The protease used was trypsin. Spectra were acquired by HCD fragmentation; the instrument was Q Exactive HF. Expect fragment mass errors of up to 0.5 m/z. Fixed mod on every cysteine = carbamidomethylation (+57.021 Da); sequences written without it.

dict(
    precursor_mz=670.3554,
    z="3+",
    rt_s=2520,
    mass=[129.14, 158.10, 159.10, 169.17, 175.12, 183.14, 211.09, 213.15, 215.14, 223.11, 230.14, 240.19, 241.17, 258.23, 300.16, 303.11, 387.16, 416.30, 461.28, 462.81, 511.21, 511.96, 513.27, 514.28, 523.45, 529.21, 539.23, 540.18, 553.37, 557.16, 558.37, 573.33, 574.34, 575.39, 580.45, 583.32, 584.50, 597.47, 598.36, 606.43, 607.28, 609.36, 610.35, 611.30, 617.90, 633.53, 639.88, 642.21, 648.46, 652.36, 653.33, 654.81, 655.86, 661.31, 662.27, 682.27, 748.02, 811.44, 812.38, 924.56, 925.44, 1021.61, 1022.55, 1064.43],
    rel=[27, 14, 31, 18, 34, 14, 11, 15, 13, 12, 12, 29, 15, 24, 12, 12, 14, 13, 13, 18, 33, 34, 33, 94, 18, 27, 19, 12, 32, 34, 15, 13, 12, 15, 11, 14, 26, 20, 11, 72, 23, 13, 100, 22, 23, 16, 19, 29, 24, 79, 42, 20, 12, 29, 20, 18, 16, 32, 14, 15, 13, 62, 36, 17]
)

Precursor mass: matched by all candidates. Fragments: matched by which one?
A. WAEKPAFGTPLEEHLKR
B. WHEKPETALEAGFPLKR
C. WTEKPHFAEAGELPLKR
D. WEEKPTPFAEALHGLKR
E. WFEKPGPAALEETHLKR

Choice A, WAEKPAFGTPLEEHLKR. How many b and y ions match? 13 for A, 5 for B, 6 for C, 5 for D and 9 for E.

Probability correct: 0.99
Marked peaks: 158.10 = y1-NH3+ | 159.10 = Imm-W | 175.12 = y1+ | 230.14 = a2+ | 240.19 = b2-H2O+ | 258.23 = b2+ or b4++ | 303.11 = y2+ | 387.16 = b3+ | 416.30 = y3+ | 462.81 = y7++ | 511.21 = y8++ | 553.37 = y4+ | 682.27 = y5+ | 748.02 = y13++ | 811.44 = y6+ | 924.56 = y7+ | 1021.61 = y8+ | 1022.55 = y8+ iso1